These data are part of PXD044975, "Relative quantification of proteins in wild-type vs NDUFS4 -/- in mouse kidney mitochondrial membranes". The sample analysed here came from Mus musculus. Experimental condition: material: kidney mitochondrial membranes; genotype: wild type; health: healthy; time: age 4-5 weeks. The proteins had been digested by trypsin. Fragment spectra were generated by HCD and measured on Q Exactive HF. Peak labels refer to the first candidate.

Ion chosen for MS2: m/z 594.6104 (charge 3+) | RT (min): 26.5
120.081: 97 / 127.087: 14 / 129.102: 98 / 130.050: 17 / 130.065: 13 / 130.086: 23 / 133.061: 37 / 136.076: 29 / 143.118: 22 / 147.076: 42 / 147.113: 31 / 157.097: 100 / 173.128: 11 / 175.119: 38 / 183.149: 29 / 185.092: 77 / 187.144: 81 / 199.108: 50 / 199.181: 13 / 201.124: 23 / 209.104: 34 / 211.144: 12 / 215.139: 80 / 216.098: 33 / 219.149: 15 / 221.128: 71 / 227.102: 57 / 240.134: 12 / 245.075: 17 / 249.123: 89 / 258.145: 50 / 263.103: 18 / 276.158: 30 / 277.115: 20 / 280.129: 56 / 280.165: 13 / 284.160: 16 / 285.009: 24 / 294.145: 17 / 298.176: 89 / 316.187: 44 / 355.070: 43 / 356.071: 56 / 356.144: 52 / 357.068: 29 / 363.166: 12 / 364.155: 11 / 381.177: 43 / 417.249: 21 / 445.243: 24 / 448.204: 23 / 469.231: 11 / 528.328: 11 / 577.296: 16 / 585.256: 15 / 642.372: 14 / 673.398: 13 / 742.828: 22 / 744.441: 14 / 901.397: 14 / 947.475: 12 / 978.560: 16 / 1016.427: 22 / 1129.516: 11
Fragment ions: 157.10 = a2; 129.10 = y1-H2O; 298.18 = b3; 185.09 = b2; 356.14 = int PEE; 258.15 = y2-H2O; 147.11 = y1; 276.16 = y2; 130.09 = y1-NH3; 448.20 = y4; 742.83 = y13++; 1016.43 = y9; 901.40 = y8; 280.17 = b3-H2O; 469.23 = int LPEE; 1129.52 = y10
Call: SPLPEEIDTNTHGDEK
Estimated confidence: 99%
Modified residues: none; Formula: C74H116N20O31; Error: -1.2 ppm; Matched intensity: 31%; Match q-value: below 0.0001; Species: Mus musculus; Measured neutral mass: 1780.809 Da; Termini: one end was not made by the enzyme